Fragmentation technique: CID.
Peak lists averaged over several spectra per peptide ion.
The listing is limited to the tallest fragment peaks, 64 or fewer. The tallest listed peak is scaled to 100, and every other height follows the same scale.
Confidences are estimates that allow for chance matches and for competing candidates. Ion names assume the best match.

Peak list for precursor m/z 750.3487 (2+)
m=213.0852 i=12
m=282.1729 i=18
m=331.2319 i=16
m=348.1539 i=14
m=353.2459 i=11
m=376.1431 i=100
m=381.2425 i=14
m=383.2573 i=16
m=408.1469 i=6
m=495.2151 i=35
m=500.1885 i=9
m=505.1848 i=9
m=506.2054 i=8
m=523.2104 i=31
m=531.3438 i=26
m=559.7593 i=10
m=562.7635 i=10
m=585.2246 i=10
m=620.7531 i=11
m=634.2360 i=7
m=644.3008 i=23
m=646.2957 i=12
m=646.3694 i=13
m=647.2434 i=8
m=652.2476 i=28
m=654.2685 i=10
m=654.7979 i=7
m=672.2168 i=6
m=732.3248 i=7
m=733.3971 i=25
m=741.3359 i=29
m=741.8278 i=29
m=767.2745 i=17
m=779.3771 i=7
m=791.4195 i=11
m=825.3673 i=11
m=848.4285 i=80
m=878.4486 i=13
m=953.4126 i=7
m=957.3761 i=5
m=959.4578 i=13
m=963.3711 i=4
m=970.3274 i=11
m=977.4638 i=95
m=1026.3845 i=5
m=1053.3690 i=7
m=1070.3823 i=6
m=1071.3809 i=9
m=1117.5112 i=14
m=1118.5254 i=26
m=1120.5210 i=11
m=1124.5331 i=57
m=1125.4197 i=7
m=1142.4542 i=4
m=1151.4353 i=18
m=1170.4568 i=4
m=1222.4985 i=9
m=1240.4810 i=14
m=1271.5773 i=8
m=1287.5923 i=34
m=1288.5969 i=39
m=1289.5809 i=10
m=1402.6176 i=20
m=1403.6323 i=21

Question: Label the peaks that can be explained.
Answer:
b2 213.0852
y3 331.2319
a3 348.1539
b3 376.1431
a4 495.2151
b4 523.2104
y5 531.3438
y10 2+ 562.7635
b5-H2O 634.2360
y11 2+ 644.3008
y6 646.3694
b5 652.2476
y7 733.3971
parent-H2O 2+ 741.3359
parent-NH3 2+ 741.8278
b6 767.2745
y8 848.4285
y9-H2O 959.4578
y9 977.4638
b9 1070.3823
y10 1124.5331
b10-H2O 1151.4353
b11 1240.4810
y11 1287.5923
y11 M+1 1288.5969
y11 M+2 1289.5809
y12 1402.6176
y12 M+1 1403.6323

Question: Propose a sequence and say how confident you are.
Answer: PDYFEDSDTVALK
Confidence: almost certain, 99%

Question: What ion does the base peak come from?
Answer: What appears at m/z 376.1431 is b3, namely the first 3 residues (PDY), charge 1+.

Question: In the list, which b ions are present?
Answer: b2, b3, b4, b5, b6, b9 and b11.

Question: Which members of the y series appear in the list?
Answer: y3, y5, y6, y7, y8, y9, y10, y11 and y12.